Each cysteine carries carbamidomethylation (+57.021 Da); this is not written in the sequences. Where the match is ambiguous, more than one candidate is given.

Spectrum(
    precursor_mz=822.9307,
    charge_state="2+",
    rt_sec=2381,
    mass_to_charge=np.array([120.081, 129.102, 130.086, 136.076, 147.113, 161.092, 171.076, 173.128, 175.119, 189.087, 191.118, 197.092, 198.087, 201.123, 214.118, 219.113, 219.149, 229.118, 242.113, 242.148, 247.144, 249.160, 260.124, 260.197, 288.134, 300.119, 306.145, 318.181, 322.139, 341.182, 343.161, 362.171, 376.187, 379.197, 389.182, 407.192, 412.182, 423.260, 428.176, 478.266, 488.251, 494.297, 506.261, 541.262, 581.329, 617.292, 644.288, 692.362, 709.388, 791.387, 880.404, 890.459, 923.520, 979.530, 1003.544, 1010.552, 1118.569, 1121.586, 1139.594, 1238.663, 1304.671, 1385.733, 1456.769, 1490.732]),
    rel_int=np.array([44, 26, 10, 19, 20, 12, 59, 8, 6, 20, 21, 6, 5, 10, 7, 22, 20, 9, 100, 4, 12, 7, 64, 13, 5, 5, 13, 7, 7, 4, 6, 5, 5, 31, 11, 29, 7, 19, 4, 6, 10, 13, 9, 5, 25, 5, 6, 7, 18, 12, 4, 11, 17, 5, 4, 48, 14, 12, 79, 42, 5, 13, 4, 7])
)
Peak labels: 147.113 = y1 +K, 260.197 = y2 +I, 423.260 = y3 +Y, 494.297 = y4 +A, 581.329 = y5 +S, 709.388 = y6 +Q, 923.520 = y8 +TL, 1010.552 = y9 +S, 1139.594 = y10 +E, 1238.663 = y11 +V, 1385.733 = y12 +F, 1456.769 = y13 +A, 189.087 = b2 +TS, 260.124 = b3 +A, 407.192 = b4 +F, 506.261 = b5 +V, 129.102 = y1-H2O, 130.086 = y1-NH3, 692.362 = y6-NH3, 1121.586 = y10-H2O, 171.076 = b2-H2O, 242.113 = b3-H2O, 389.182 = b4-H2O, 488.251 = b5-H2O, 617.292 = b6-H2O, 161.092 = a2, 379.197 = a4, 478.266 = a5, 191.118 = internal-AF-CO, 201.123 = internal-VE-CO, 219.113 = internal-AF, 219.149 = internal-FV-CO, 229.118 = internal-VE, 242.148 = internal-LQ, 247.144 = internal-FV, 288.134 = internal-SAF-H2O, 306.145 = internal-SAF, 318.181 = internal-AFV, 322.139 = internal-SAY, 376.187 = internal-FVE, 120.081 = Imm-F, 136.076 = Imm-Y
Candidate: TSAFVESTLQSAYIK [very high]
Modified residues: none; Mass error: +3.8 ppm; Matched intensity: 86%; Cleavages seen: 12 of 14; Precursor neutral mass: 1643.847 Da; Specificity: one end was not made by the enzyme; Residues the ladder does not order: T1-S2, T8-L9

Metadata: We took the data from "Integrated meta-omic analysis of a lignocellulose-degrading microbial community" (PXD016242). Digestion was done with trypsin. Spectra from Q Exactive, fragmentation method HCD.